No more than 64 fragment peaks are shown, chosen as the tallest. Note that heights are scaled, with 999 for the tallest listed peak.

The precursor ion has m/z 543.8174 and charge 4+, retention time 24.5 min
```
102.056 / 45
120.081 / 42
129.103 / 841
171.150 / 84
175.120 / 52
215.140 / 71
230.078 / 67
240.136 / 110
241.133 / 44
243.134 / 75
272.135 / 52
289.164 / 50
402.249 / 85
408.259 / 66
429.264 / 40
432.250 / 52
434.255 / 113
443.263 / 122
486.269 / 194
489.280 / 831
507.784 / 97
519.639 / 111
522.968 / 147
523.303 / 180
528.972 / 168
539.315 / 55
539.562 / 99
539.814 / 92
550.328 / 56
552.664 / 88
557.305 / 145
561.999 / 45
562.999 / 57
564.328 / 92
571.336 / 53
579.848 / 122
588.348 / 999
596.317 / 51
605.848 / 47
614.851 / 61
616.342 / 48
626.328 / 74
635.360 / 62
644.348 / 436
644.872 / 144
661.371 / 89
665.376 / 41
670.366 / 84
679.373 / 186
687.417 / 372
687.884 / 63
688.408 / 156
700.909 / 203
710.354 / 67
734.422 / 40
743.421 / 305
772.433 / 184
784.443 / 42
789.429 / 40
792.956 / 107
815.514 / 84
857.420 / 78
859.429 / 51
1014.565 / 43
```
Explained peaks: 175.120 [y1 +R] | 289.164 [y2 +N] | 402.249 [y3 +I] | 489.280 [y4 +S] | 588.348 [y5 +V] | 687.417 [y6 +V] | 815.514 [y7 +K] | 408.259 [y7^2] | 523.303 [y9^2 +TE] | 579.848 [y10^2 +L] | 700.909 [y12^2 +LE] | 539.315 [y14^3 +SK] | 562.999 [y15^3 +A] | 486.269 [b4] | 557.305 [b5 +A] | 772.433 [b7 +SK] | 443.263 [b8^2 +L] | 1014.565 [b9 +E] | 507.784 [b9^2] | 564.328 [b10^2 +L] | 614.851 [b11^2 +T] | 679.373 [b12^2 +E] | 743.421 [b13^2 +K] | 792.956 [b14^2 +V] | 528.972 [b14^3] | 561.999 [b15^3 +V] | 272.135 [y2-17] | 571.336 [y10-17^2] | 635.360 [y11-18^2] | 241.133 [b2-17] | 626.328 [b6-18] | 434.255 [b8-18^2] | 605.848 [b11-18^2] | 670.366 [b12-18^2] | 734.422 [b13-18^2] | 784.443 [b14-17^2] | 539.562 [prec-17^4] | 215.140 [LT internal] | 243.134 [LE internal] | 102.056 [imm. E] | 539.814 [prec-17^4 iso1]
Leading candidate: TRIDASKLELTEKVVSINR
Chance of being right: 99%
Modified residues: none | Formula: C93H166N28O31 | Calculated mass: 2171.2274 Da | Cleavages seen: 14 of 18 | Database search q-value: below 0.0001 | Source protein: Small ribosomal subunit protein uS5 (rpsE, A0A1M6G9G6) | Location: 2-20

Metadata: Species: Desulfofundulus sp. TPOSR. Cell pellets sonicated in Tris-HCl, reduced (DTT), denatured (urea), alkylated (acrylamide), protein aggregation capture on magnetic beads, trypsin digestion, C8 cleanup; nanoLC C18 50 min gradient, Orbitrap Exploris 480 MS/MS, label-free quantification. Sample details: strain: TPOSR (DSM 110707); genome: GCF_011393055.1; material: cells; treatment: lactate (20 mM) as electron donor; time: mid-exponential phase. Enzymatic digestion was performed using trypsin. Run on Orbitrap Exploris 480, fragmented with HCD.